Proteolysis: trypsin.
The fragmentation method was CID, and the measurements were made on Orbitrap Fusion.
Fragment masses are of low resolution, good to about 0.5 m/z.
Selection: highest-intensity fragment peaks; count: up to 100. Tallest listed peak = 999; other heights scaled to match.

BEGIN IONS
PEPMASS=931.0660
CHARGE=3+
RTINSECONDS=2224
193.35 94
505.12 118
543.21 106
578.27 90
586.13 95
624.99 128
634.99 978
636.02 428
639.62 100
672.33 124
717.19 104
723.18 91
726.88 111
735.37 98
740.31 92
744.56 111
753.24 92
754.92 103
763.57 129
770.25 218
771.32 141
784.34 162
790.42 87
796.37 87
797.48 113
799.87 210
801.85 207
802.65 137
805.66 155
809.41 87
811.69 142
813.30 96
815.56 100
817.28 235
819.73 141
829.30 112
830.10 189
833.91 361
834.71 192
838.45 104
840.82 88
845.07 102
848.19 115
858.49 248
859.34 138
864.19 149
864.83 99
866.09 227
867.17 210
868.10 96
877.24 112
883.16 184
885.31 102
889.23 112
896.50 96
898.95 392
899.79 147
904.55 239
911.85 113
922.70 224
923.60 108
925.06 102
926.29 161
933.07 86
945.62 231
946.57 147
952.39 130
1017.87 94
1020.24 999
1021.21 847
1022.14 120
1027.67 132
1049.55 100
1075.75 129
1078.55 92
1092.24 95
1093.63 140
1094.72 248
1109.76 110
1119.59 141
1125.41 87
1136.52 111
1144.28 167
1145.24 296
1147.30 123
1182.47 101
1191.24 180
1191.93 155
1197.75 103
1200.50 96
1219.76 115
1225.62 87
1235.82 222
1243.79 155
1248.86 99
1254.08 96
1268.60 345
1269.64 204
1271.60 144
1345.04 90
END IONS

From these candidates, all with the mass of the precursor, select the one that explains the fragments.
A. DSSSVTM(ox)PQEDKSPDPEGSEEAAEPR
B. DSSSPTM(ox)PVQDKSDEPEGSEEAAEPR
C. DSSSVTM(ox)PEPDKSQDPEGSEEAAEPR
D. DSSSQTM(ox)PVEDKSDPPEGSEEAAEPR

Option: D; peptide: DSSSQTM(ox)PVEDKSDPPEGSEEAAEPR. Matching the b and y ions to the spectrum gives 13 for A, 11 for B, 11 for C and 19 for D.

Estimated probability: 99%
What each peak is: 634.99 -> y12^2+ | 672.33 -> y6 | 735.37 -> b7-H2O | 945.62 -> y9 | 946.57 -> y9 M+1 | 1020.24 -> y19^2+ | 1078.55 -> b10 | 1093.63 -> y20^2+ | 1125.41 -> b21^2+ | 1144.28 -> y21^2+ | 1268.60 -> y12 | 1269.64 -> y12 M+1